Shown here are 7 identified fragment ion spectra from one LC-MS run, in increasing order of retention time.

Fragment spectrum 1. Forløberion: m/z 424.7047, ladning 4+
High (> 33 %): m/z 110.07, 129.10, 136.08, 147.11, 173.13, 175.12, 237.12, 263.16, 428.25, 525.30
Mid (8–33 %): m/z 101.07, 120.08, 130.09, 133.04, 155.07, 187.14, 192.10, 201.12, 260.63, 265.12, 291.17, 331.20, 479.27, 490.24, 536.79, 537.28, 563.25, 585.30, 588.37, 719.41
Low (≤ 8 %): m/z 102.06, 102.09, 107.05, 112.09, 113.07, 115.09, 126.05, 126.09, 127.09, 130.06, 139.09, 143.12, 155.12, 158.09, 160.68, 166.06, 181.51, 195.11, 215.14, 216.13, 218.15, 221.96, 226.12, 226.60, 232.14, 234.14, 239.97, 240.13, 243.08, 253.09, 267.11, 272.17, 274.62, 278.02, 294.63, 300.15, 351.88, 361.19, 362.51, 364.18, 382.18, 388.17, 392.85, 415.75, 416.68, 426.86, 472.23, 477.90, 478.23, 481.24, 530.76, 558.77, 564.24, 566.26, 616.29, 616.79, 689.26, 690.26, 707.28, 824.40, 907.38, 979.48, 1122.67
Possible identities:
1. TYTVN(deam)HETSHPPPSK 99%
Precursor error: -0.2 ppm
Intensity explained: 58%
Bond coverage: 9 of 14
Protein: Calmin (CLMN, Q96JQ2)
Precursor neutral mass: 1694.790 Da
Marked peaks: 102.06 [E immonium], 110.07 [H immonium], 129.10 [y1-H2O], 130.09 [y1-NH3], 136.08 [Y immonium], 147.11 [y1], 173.13 [internal TV-CO], 195.11 [internal PP], 201.12 [internal TV], 216.13 [y2-H2O], 234.14 [y2], 237.12 [a2], 253.09 [internal N(deam)H], 263.16 [y5(2+)], 265.12 [b2], 331.20 [y3], 428.25 [y4], 477.90 [y13(3+)], 478.23 [y13(3+) isotope], 481.24 [y9-H2O(2+)], 525.30 [y5], 558.77 [y10(2+)], 616.29 [y11(2+)], 616.79 [y11(2+) isotope], 979.48 [y9]

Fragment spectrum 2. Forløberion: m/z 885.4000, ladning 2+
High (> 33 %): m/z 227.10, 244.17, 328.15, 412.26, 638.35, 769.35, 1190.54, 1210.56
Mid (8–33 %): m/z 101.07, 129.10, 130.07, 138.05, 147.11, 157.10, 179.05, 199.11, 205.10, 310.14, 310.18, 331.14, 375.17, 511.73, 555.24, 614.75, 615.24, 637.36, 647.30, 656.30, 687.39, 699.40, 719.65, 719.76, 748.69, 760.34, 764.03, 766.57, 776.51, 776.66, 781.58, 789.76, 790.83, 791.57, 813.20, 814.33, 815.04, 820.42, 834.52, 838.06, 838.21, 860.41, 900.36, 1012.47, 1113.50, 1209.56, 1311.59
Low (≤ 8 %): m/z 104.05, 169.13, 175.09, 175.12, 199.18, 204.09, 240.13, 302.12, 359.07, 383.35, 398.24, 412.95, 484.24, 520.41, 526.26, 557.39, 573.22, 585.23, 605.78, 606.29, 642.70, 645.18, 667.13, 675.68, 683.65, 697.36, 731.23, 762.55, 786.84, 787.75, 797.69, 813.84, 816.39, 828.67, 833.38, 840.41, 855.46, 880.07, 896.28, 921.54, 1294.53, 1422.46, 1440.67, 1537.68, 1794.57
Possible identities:
1. TMPETPTGDSDPQ(deam)PAPK 99%
Precursor error: +1.6 ppm
Intensity explained: 41%
Bond coverage: 11 of 16
Protein: Sperm protein associated with the nucleus on the X chromosome B1 (SPANXB1, Q9NS25)
Precursor neutral mass: 1768.785 Da
Marked peaks: 104.05 [M immonium], 129.10 [y1-H2O], 147.11 [y1], 205.10 [a2], 244.17 [y2], 310.14 [internal PET-H2O], 328.15 [internal PET], 412.26 [y4], 573.22 [internal PTGDSD], 605.78 [y12(2+)], 606.29 [y12(2+) isotope], 638.35 [y6], 647.30 [y13-H2O(2+)], 656.30 [y13(2+)], 760.34 [y15-H2O(2+)], 769.35 [y15(2+)], 840.41 [y8], 1012.47 [y10], 1113.50 [y11], 1210.56 [y12], 1311.59 [y13], 1440.67 [y14], 1537.68 [y15]

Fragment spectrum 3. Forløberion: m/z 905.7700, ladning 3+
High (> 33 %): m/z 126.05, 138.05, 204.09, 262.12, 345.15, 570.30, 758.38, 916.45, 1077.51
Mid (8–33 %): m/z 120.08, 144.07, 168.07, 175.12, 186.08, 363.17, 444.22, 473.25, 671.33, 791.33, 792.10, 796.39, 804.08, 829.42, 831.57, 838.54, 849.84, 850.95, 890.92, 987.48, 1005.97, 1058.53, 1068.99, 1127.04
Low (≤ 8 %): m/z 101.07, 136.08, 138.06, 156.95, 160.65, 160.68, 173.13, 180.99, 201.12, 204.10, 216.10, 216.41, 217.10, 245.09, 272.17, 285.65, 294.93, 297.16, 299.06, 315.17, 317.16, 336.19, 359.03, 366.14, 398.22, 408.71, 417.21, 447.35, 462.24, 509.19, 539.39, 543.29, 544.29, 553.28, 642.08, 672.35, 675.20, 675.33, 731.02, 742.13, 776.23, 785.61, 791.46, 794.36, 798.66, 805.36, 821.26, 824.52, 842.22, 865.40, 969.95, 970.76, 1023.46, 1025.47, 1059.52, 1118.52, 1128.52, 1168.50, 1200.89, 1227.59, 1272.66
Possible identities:
1. FNTVVSQSAPNHC(cam)TLAASASTPPSNR isolated at M+1 90%
Intensity explained: 50%
Bond coverage: 15 of 25
Protein: Centrosome-associated protein ALMS1 (ALMS1, Q8TCU4)
Precursor neutral mass: 2714.288 Da (M+1 peak)
Marked peaks: 101.07 [Q immonium], 120.08 [F immonium], 173.13 [internal TV-CO], 175.12 [y1], 201.12 [internal TV], 216.10 [internal NT], 245.09 [b2-NH3], 262.12 [b2], 285.65 [y5(2+)], 297.16 [internal NTV-H2O], 315.17 [internal NTV], 345.15 [b3-H2O], 363.17 [b3], 444.22 [b4-H2O], 462.24 [b4], 473.25 [y4], 543.29 [b5-H2O], 544.29 [b5-NH3], 553.28 [y5-NH3], 570.30 [y5], 758.38 [y7], 829.42 [y8], 890.92 [y17(2+)], 916.45 [y9], 969.95 [y19(2+)], 987.48 [y10], 1025.47 [y20-NH3(2+)], 1058.53 [y11], 1068.99 [y21-NH3(2+)], 1077.51 [y21(2+)], 1118.52 [y22-NH3(2+)], 1127.04 [y22(2+)], 1128.52 [b11-NH3], 1272.66 [y13]

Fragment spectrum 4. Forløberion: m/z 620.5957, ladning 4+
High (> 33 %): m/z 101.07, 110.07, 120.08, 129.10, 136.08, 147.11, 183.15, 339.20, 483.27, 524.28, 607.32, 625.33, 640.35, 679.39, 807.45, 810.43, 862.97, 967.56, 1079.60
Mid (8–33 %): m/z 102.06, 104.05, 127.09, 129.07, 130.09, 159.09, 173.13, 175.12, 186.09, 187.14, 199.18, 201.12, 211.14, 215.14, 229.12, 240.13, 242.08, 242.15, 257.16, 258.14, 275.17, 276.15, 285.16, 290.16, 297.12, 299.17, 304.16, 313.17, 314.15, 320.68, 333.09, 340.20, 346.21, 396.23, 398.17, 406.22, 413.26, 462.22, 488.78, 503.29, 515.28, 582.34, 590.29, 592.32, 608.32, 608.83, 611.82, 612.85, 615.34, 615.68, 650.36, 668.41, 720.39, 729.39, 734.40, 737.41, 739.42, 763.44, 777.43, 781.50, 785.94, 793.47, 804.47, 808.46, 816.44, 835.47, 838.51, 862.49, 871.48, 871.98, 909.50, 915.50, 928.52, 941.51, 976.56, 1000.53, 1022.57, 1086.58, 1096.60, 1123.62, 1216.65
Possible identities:
1. PLQGQTLQGQVLHGLVMPVHAQK 99%
Precursor error: +0.3 ppm
Intensity explained: 58%
Bond coverage: 18 of 22
Protein: Protein SPATA31F1 (SPATA31F1, Q6ZU69)
Precursor neutral mass: 2478.354 Da
Marked peaks: 101.07 [Q immonium], 104.05 [M immonium], 110.07 [H immonium], 129.10 [y1-H2O], 130.09 [y1-NH3], 147.11 [y1], 183.15 [a2], 186.09 [internal QG], 187.14 [internal TL-CO], 211.14 [b2], 215.14 [internal TL], 242.15 [internal LQ], 257.16 [y2-H2O], 258.14 [y2-NH3], 275.17 [y2], 285.16 [internal GQV], 299.17 [internal LQG], 314.15 [internal QGQ], 339.20 [b3], 340.20 [y6(2+)], 346.21 [y3], 396.23 [b4], 406.22 [y11(3+)], 483.27 [y4], 524.28 [b5], 582.34 [y5], 607.32 [b6-H2O], 608.83 [y11(2+)], 625.33 [b6], 679.39 [y6], 729.39 [b14(2+)], 777.43 [b15-NH3(2+)], 785.94 [b15(2+)], 807.45 [y15(2+)], 810.43 [y7], 835.47 [b16(2+)], 862.97 [y16-NH3(2+)], 871.48 [y16(2+)], 871.98 [y16(2+) isotope], 909.50 [y8], 1022.57 [y9], 1079.60 [y10], 1216.65 [y11]

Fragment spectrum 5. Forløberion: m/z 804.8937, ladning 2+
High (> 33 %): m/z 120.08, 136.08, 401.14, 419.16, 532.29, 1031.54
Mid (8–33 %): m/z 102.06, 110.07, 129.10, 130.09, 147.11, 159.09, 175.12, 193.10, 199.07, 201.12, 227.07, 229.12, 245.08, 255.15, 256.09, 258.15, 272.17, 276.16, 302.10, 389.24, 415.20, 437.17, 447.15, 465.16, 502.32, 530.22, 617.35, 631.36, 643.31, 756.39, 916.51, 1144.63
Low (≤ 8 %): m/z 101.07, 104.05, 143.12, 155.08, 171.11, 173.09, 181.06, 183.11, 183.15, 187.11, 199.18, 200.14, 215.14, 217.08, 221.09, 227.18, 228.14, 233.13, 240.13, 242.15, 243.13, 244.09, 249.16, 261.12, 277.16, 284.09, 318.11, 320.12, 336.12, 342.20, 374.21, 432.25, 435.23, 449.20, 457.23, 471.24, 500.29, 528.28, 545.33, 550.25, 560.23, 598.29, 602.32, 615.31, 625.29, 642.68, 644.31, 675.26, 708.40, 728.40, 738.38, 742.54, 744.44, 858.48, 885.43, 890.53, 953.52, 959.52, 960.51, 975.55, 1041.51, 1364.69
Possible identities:
1. EDGYIDIWDLLEK 99%
Precursor error: +0.6 ppm
Intensity explained: 61%
Bond coverage: 10 of 12
Protein: Dynein axonemal intermediate chain 3 (DNAI3, Q8IWG1)
Precursor neutral mass: 1607.773 Da
Marked peaks: 102.06 [a1], 129.10 [y1-H2O], 130.09 [y1-NH3], 136.08 [Y immonium], 147.11 [y1], 159.09 [W immonium], 193.10 [internal GY-CO], 199.18 [internal LL-CO], 201.12 [internal ID-CO], 215.14 [internal LE-CO], 217.08 [a2], 221.09 [internal GY], 227.07 [b2-H2O], 227.18 [internal LL], 229.12 [internal ID], 243.13 [internal LE], 245.08 [b2], 249.16 [internal YI-CO], 258.15 [y2-H2O], 276.16 [y2], 277.16 [internal YI], 284.09 [b3-H2O], 302.10 [b3], 336.12 [internal DGY], 342.20 [internal IDI], 389.24 [y3], 415.20 [internal DIW], 437.17 [a4], 447.15 [b4-H2O], 449.20 [internal DGYI], 465.16 [b4], 471.24 [internal DLLE], 502.32 [y4], 528.28 [internal IDIW], 530.22 [internal DIWD], 560.23 [b5-H2O], 617.35 [y5], 675.26 [b6-H2O], 916.51 [y7], 1031.54 [y8], 1144.63 [y9]

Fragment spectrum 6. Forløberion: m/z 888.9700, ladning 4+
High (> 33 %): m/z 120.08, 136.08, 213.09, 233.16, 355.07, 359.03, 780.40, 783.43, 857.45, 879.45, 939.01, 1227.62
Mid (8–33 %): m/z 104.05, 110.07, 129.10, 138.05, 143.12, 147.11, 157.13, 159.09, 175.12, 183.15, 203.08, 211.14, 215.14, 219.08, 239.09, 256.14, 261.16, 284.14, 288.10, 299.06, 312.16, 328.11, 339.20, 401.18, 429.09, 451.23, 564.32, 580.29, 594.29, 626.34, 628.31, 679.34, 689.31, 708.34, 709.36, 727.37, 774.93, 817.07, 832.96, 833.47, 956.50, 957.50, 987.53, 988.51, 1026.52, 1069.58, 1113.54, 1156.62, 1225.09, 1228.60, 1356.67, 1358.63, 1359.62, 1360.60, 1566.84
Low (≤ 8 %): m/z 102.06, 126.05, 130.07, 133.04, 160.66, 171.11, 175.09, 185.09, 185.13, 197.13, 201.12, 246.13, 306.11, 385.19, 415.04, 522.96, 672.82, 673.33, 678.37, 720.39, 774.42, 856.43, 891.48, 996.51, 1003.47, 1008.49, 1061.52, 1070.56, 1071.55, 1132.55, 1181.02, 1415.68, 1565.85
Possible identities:
1. FLPWTDKVPSFELDPDVPLQASLVHTTETIR isolated at M+1 90%
Intensity explained: 37%
Bond coverage: 12 of 30
Protein: Dynein axonemal heavy chain 17 (DNAH17, Q9UFH2)
Precursor neutral mass: 3551.851 Da (M+1 peak)
Marked peaks: 102.06 [E immonium], 110.07 [H immonium], 120.08 [F immonium], 159.09 [W immonium], 175.12 [y1], 233.16 [a2], 261.16 [b2], 312.16 [internal PDV], 328.11 [internal DPD], 339.20 [internal PLQ], 626.34 [y17(3+)], 628.31 [internal PWTDK], 678.37 [y12(2+)], 689.31 [internal PSFELD], 720.39 [y6], 774.93 [y14-NH3(2+)], 783.43 [y14(2+)], 832.96 [y15(2+)], 857.45 [y7], 939.01 [y17(2+)], 956.50 [y8], 987.53 [b8], 996.51 [y18(2+)], 1156.62 [y10], 1565.85 [y14], 1566.84 [y14 isotope]

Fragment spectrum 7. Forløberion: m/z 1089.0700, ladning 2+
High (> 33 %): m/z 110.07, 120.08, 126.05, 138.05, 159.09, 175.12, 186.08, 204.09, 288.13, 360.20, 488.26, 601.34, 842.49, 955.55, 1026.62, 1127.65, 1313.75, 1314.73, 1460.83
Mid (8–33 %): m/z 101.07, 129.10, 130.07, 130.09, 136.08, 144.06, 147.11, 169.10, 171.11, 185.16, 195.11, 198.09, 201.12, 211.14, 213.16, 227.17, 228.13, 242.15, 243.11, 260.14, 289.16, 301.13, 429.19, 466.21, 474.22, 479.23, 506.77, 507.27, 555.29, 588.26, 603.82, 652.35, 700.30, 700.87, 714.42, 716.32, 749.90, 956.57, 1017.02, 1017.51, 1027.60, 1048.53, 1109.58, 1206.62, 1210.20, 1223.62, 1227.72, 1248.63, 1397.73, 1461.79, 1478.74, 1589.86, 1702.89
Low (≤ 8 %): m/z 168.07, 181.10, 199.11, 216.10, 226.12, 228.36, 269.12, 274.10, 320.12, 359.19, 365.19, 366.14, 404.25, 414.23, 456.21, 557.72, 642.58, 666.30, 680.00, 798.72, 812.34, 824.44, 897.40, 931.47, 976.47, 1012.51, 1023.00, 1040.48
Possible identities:
1. TWWNQFSVTALQLLQANR isolated at M+1 90%
Intensity explained: 47%
Bond coverage: 15 of 17
Protein: Synaptic vesicle membrane protein VAT-1 homolog (VAT1, Q99536)
Precursor neutral mass: 2176.125 Da (M+1 peak)
Marked peaks: 101.07 [Q immonium], 120.08 [F immonium], 159.09 [W immonium], 175.12 [y1], 201.12 [internal VT], 227.17 [internal LL], 242.15 [internal LQ], 243.11 [internal NQ], 260.14 [a2], 288.13 [b2], 289.16 [y2], 301.13 [internal WN], 359.19 [internal SVTA], 360.20 [y3], 429.19 [internal WNQ], 474.22 [b3], 488.26 [y4], 588.26 [b4], 601.34 [y5], 714.42 [y6], 716.32 [b5], 842.49 [y7], 955.55 [y8], 1026.62 [y9], 1127.65 [y10], 1313.75 [y12], 1460.83 [y13], 1702.89 [y15]

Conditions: The origin of the sample is Homo sapiens. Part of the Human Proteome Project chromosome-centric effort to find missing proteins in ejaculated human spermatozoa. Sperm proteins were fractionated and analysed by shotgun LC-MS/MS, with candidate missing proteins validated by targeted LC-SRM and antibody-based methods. The sample: material: ejaculated spermatozoa. Peptides were produced with trypsin as the protease. MS/MS fragmentation: HCD.